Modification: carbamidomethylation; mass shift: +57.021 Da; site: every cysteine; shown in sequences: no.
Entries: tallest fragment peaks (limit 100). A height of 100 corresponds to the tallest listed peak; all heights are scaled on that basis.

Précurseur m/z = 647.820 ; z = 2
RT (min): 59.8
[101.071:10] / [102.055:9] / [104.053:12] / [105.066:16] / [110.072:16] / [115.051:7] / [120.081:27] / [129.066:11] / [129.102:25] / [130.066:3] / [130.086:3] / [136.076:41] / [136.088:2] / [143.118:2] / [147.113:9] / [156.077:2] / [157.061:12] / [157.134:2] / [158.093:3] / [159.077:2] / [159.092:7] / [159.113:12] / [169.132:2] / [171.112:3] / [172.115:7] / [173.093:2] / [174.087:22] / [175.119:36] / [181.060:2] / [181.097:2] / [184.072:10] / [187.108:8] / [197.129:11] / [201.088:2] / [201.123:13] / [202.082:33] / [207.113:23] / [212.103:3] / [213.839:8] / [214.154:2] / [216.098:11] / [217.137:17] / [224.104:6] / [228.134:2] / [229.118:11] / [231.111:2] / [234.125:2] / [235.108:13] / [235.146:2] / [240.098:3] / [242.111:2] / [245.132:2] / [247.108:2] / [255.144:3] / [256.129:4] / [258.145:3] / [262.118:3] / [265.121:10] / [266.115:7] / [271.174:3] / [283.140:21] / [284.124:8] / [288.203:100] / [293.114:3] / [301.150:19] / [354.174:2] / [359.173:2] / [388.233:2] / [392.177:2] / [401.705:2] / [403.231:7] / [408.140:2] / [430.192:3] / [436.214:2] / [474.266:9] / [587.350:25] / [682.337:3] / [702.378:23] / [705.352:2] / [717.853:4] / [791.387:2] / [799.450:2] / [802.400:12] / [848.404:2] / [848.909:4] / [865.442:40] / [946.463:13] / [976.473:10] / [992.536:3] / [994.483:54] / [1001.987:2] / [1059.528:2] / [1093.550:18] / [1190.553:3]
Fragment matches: 175.12 = y1+ | 288.20 = y2+ | 403.23 = y3+ | 474.27 = y4+ | 587.35 = y5+ | 702.38 = y6+ | 865.44 = y7+ | 994.48 = y8+ | 1093.55 = y9+ | 202.08 = b2+ | 301.15 = b3+ | 430.19 = b4+ | 158.09 = y1-NH3+ | 271.17 = y2-NH3+ | 976.47 = y8-H2O+ | 184.07 = b2-H2O+ | 283.14 = b3-H2O+ | 284.12 = b3-NH3+ | 174.09 = a2+ | 159.11 = int SV-CO | 187.11 = int SV | 201.12 = int VE-CO | 229.12 = int VE | 293.11 = int EY | 408.14 = int EYD | 102.06 = E immonium | 136.08 = Y immonium
Best match: NSVEYDIADIR, secure, 99%
Modified residues: none
Chemical formula: C55H87N15O21
Intensity explained: 58%
Backbone bonds with an ion: 9 of 10
Observed mass: 1293.625 Da

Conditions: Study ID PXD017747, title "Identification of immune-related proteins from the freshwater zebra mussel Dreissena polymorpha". Sample origin: Dreissena polymorpha. The sample was digested using trypsin. Recorded on Q Exactive HF.